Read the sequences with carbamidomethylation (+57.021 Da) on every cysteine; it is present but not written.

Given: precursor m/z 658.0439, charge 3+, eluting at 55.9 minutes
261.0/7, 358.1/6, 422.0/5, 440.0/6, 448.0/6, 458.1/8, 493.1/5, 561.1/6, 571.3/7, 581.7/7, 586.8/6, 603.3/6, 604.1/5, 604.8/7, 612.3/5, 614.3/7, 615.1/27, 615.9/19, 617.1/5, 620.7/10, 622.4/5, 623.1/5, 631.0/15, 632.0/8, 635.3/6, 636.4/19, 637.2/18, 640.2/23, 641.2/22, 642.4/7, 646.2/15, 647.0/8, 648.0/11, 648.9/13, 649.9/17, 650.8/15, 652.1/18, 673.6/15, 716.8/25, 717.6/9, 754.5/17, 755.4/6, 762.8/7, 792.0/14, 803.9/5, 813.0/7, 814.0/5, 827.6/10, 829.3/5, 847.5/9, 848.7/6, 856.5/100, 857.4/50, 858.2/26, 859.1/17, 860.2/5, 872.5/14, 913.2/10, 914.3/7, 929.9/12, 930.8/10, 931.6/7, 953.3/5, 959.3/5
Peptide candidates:
1) IM[Oxidation]STAAQLVKPVTLELGGK (almost certain)
PTMs: oxidation on M2; Monoisotopic mass: 1971.1074 Da; Explained intensity: 20%; Bonds covered: 2 of 18; Precursor neutral mass: 1971.110 Da; Order taken from the database: M2-S3, T4-K19
Annotation: y18^3+ = 620.7 | p-H2O^3+ = 652.1 | y16^2+ = 813.0 | b16-H2O^2+ or y17-H2O^2+ = 847.5 | y17^2+ or b16^2+ = 856.5 | y18^2+ = 929.9

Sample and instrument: Protein digestion was performed with trypsin. Ions fragmented via CID. Fragment m/z values are accurate only to about 0.5.